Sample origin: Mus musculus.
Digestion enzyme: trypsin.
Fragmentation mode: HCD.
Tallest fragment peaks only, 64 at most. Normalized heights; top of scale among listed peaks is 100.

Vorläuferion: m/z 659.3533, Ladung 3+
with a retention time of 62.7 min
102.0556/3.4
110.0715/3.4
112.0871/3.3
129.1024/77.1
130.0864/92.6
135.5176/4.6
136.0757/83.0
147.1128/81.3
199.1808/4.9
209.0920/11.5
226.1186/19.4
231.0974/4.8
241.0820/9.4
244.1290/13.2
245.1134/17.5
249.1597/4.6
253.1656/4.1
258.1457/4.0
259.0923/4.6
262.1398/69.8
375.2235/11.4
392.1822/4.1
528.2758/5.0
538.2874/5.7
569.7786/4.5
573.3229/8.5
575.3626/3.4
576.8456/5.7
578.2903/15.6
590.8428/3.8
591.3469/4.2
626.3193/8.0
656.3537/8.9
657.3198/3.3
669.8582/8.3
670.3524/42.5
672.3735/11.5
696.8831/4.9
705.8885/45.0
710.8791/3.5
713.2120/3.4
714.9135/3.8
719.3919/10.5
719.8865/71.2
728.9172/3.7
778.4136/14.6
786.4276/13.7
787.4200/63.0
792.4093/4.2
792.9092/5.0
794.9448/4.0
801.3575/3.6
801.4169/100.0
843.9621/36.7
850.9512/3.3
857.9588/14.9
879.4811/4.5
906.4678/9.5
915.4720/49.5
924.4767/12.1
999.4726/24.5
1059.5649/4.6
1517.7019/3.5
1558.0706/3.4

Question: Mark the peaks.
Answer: 147.1128 is y1 | 262.1398 is y2 | 375.2235 is y3 | 538.2874 is y4 | 573.3229 is y14^3 | 259.0923 is b2 | 528.2758 is b4 | 657.3198 is b5 | 999.4726 is b8 | 578.2903 is b9^2 | 670.3524 is b11^2 | 719.8865 is b12^2 | 801.4169 is b13^2 | 857.9588 is b14^2 | 915.4720 is b15^2 | 129.1024 is y1-18 | 130.0864 is y1-17 | 244.1290 is y2-18 | 245.1134 is y2-17 | 241.0820 is b2-18 | 569.7786 is b9-17^2 | 626.3193 is b10-17^2 | 710.8791 is b12-18^2 | 792.4093 is b13-18^2 | 792.9092 is b13-17^2 | 906.4678 is b15-18^2 | 102.0556 is a1 | 231.0974 is a2 | 392.1822 is internal YID | 112.0871 is imm(R-17) | 136.0757 is imm(Y)

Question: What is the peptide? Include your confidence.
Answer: EELRELNDRLAVYIDK, probability 99%